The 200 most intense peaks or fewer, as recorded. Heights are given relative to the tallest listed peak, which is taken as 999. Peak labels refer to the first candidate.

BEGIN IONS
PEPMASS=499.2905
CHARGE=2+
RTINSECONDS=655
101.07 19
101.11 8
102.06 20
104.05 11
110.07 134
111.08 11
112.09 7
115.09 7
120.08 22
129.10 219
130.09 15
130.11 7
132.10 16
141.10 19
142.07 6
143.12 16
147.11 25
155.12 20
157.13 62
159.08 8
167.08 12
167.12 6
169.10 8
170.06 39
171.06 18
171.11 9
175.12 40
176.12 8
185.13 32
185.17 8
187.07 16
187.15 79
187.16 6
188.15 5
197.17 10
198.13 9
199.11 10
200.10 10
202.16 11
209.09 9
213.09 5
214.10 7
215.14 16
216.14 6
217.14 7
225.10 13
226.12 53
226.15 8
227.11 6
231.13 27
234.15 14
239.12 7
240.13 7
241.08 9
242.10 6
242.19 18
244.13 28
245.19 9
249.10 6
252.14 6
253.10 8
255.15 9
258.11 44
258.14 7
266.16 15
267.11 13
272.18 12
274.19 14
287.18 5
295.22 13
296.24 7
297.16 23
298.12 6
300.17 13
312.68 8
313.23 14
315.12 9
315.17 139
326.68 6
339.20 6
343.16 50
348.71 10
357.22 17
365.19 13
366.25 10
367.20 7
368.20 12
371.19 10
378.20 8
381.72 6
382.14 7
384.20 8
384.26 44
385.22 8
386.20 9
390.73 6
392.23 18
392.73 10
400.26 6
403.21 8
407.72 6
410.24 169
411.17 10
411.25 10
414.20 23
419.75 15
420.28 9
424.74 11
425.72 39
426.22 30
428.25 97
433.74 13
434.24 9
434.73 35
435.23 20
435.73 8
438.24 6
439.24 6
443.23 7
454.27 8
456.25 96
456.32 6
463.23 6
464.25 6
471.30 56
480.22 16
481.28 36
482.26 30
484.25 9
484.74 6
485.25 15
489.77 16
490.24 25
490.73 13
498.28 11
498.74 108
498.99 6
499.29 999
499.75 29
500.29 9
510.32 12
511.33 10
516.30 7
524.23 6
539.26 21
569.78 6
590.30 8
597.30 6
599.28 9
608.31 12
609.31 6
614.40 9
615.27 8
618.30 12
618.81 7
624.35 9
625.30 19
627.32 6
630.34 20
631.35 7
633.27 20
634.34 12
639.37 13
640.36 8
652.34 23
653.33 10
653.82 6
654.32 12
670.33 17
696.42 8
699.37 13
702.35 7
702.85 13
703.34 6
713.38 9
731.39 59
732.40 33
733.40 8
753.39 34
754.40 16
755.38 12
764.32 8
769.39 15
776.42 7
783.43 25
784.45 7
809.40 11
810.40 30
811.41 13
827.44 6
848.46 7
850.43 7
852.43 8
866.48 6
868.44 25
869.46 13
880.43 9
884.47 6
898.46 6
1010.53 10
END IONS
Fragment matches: y1 +I at 132.10; y2 +I at 245.19; y6 at 696.42; y6++ at 348.71; y7 +S at 783.43; y7++ at 392.23; b2 +TI at 215.14; b6 at 625.30; b7 +K at 753.39; b8 +I at 866.48; b8++ at 433.74; b7-H2O++ at 368.20; b8-H2O at 848.46; b8-H2O++ at 424.74; a2 at 187.15; p++ at 499.29; imm K at 101.11; imm E at 102.06; imm H at 110.07; imm H isotope at 111.08; a2 isotope at 188.15; y7++ isotope at 392.73
Sequence: TISHGEKII
Posterior probability: 90%
Other possibilities: none
Calculated monoisotopic mass: 996.5604 Da
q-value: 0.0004
Observed mass: 996.566 Da
Likely also present: VADAQIQVADAHEK, charge 3, m/z 498.93; its peaks: y1 at 147.11; b2 at 171.11; y4 at 484.25; y5 at 599.28; y7 at 769.39; y9 at 1010.53

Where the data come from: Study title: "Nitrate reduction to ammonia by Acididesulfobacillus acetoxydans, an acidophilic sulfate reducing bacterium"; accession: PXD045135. Organism(s): Acididesulfobacillus acetoxydans. Recorded for this sample: strain: DSM 29876; material: cells; medium: anoxic basal medium with glycerol and yeast extract; time: mid-exponential phase; treatment: sulfate as electron acceptor (20 mM sulfate). The enzyme used for digestion was trypsin. Acquired on Orbitrap Exploris 480 with HCD.